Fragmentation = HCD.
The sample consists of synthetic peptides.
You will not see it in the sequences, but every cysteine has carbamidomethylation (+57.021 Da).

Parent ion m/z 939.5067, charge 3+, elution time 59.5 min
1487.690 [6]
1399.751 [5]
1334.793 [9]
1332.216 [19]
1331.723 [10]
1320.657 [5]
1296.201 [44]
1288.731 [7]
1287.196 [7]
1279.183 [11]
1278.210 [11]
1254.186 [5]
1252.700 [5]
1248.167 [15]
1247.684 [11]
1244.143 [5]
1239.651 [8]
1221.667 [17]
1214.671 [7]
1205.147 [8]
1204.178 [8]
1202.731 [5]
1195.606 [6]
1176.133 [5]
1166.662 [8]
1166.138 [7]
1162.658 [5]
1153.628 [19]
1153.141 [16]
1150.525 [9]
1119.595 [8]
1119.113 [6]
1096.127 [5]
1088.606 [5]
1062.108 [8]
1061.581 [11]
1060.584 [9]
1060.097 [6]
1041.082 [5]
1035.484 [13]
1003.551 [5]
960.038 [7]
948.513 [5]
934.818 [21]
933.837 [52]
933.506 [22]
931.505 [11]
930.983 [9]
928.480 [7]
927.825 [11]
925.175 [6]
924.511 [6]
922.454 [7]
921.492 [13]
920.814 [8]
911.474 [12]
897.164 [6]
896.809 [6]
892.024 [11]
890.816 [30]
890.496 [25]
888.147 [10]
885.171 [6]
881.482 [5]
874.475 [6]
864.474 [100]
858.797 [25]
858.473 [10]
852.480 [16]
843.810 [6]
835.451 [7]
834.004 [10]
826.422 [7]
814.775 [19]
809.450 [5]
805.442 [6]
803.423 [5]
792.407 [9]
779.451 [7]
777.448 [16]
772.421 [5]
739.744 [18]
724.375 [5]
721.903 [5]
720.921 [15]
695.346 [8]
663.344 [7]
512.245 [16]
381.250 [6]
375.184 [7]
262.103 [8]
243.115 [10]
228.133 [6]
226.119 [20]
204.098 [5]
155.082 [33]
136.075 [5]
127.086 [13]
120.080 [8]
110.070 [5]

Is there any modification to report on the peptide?
No reportable modification.

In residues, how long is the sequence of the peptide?
Length: 26 residues.

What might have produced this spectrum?
GPAPSGLDLLHRLLLLDHSLADHLNE
Reliability: 0.99
Other candidates: nothing close

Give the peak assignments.
imm(H) 110.070
a2 127.086
b2 155.082
b3 226.119
y2 262.103
y3 375.184
y4 512.245
b8 695.346
b14^2 720.921
b15^2 777.448
b16^2 834.004
y23^3 864.474
y24^3 888.147
b10 921.492
parent-18^3 933.506
parent-17^3 933.837
y16^2 948.513
b18^2 960.038
b19^2 1003.551
y9 1035.484
b20^2 1060.097
y18^2 1061.581
y19^2 1119.113
y10 1150.525
b22^2 1153.141
y20-18^2 1166.662
y21^2 1204.178
b12 1214.671
b23^2 1221.667
y22^2 1247.684
b24^2 1278.210
y23-18^2 1287.196
y23^2 1296.201
y24^2 1331.723
y24^2 iso1 1332.216